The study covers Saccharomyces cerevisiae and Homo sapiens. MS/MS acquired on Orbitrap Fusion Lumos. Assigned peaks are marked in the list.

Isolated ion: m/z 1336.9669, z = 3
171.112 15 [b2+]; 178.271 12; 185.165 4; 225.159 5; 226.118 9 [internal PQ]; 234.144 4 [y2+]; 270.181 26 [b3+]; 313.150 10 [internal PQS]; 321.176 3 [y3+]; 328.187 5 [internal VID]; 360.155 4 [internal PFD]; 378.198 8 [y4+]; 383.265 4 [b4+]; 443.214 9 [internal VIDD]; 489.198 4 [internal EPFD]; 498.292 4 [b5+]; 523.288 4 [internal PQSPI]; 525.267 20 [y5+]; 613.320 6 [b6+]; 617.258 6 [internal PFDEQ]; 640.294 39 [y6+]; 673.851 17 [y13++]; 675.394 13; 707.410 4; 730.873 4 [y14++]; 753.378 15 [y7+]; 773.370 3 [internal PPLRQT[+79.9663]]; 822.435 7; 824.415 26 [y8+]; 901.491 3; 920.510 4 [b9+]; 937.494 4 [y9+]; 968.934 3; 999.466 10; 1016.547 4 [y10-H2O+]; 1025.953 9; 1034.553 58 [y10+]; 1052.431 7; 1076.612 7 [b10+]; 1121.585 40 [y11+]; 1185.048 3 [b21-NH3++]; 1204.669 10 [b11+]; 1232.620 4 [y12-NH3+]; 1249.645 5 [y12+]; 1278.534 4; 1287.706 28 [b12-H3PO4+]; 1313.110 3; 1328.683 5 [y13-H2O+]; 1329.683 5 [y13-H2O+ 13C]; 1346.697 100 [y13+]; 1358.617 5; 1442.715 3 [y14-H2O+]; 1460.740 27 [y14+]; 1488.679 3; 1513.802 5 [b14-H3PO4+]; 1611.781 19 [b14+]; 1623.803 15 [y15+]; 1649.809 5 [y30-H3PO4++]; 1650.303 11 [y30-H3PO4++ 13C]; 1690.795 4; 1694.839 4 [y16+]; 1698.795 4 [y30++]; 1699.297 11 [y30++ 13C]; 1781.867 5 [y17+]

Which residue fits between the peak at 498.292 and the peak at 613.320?
The gap equals 115.028 and corresponds to aspartate (D), which has a residue mass of 115.027.

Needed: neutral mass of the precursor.
Applying (m/z − 1.00728) × 3 yields 4007.879 Da.

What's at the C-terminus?
Lysine, symbol K.

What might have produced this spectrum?
AVVIDDPPLRQT[+79.9663]PEPFDEQSAYNPQSPIAIDFGSSK, probability 99%